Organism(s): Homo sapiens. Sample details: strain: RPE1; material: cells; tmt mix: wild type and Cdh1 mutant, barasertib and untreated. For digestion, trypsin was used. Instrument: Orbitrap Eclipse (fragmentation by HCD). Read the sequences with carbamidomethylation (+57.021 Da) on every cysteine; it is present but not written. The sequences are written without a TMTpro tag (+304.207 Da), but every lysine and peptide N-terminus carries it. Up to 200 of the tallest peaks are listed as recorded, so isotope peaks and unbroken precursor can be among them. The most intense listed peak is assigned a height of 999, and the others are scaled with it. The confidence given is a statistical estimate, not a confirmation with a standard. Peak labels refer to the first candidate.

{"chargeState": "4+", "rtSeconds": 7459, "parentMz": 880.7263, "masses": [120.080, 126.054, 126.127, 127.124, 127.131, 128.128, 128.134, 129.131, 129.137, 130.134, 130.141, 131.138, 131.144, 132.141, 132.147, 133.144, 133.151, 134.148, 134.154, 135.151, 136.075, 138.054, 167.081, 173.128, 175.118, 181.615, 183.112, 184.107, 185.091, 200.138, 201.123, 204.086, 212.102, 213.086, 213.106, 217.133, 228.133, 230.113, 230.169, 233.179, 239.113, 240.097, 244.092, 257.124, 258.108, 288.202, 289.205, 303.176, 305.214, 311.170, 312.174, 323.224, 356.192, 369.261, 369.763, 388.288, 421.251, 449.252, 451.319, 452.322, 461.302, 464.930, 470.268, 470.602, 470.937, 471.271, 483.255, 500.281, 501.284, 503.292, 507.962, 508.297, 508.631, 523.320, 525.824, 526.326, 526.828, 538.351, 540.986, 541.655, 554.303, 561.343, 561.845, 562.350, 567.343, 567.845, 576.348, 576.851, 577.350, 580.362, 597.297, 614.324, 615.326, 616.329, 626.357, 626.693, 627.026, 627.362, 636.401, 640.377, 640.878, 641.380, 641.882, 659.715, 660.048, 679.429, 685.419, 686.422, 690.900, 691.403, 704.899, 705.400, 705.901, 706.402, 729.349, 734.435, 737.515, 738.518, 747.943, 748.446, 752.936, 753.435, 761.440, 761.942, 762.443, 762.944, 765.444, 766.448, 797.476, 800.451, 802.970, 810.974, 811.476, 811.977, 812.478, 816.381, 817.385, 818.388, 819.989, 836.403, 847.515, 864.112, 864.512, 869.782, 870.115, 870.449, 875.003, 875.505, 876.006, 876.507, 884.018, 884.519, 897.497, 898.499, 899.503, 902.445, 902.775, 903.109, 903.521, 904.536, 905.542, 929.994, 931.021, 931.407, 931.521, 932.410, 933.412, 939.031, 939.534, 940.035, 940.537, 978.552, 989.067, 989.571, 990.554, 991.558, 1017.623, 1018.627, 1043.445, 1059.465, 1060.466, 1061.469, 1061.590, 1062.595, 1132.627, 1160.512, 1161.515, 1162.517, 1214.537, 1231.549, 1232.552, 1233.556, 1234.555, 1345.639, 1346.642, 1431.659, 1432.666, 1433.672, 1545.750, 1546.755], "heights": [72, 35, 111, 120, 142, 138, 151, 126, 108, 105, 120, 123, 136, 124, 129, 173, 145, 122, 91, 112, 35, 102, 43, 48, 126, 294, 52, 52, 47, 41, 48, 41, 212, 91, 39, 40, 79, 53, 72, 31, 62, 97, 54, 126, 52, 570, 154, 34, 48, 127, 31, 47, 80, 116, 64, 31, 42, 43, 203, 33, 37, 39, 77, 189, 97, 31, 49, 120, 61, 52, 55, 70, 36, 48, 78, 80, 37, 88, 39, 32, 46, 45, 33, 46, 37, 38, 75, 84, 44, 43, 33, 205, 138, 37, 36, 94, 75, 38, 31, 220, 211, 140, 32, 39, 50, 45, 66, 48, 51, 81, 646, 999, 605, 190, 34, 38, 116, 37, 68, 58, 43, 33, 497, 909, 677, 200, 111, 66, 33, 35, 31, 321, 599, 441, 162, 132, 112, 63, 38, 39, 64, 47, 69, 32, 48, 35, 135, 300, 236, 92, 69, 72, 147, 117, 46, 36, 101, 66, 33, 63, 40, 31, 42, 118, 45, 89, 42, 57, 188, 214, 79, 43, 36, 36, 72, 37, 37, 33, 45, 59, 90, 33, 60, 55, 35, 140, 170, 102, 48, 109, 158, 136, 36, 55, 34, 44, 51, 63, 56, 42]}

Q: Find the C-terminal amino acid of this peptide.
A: R, arginine.

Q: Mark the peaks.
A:
126.127,reporter
127.124,reporter
127.131,reporter
128.128,reporter
128.134,reporter
129.131,reporter
129.137,reporter
130.134,reporter
130.141,reporter
131.138,reporter
131.144,reporter
132.141,reporter
132.147,reporter
133.144,reporter
133.151,reporter
134.148,reporter
134.154,reporter
135.151,reporter
175.118,y_1
288.202,y_2
289.205,y_2 iso1
305.214,cleaved tag
356.192,int. VQQ
369.261,b_1^2
369.763,b_1^2 iso1
461.302,b_3^2
483.255,y_4-NH3
500.281,y_4
501.284,y_4 iso1
525.824,b_4^2
526.326,b_4^2 iso1
526.828,b_4^2 iso2
567.343,b_5-H2O^2
567.845,b_5-H2O^2 iso1
576.348,b_5^2
576.851,b_5^2 iso1
577.350,b_5^2 iso2
597.297,y_5-NH3
614.324,y_5
615.326,y_5 iso1
616.329,y_5 iso2
640.377,b_6^2
640.878,b_6^2 iso1
641.380,b_6^2 iso2
641.882,b_6^2 iso3
704.899,b_7^2
705.400,b_7^2 iso1
705.901,b_7^2 iso2
706.402,b_7^2 iso3
729.349,y_6
737.515,b_1
738.518,b_1 iso1
761.440,b_8^2
761.942,b_8^2 iso1
762.443,b_8^2 iso2
762.944,b_8^2 iso3
810.974,b_9^2
811.476,b_9^2 iso1
811.977,b_9^2 iso2
812.478,b_9^2 iso3
816.381,y_7
817.385,y_7 iso1
818.388,y_7 iso2
875.003,b_10^2
931.407,y_8
932.410,y_8 iso1
933.412,y_8 iso2
939.031,b_11^2
1059.465,y_9
1160.512,y_10
1161.515,y_10 iso1
1162.517,y_10 iso2
1231.549,y_11
1232.552,y_11 iso1
1233.556,y_11 iso2
1234.555,y_11 iso3
1431.659,y_13
1432.666,y_13 iso1
1433.672,y_13 iso2

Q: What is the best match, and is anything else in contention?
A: {"KPSETQELVQQVLSLATQDSDNPDLR": 0.99}

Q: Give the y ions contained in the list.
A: y1, y2, y4, y5, y6, y7, y8, y9, y10, y11 and y13.

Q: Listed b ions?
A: b1, b3, b4, b5, b6, b7, b8, b9, b10 and b11.

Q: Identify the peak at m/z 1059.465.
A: Ion: y_9. m/z: 1059.465. Corresponds to the last 9 residues (QDSDNPDLR), charge 1+.

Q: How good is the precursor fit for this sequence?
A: Compared with the calculated m/z (880.7251), the error amounts to +1.3 ppm.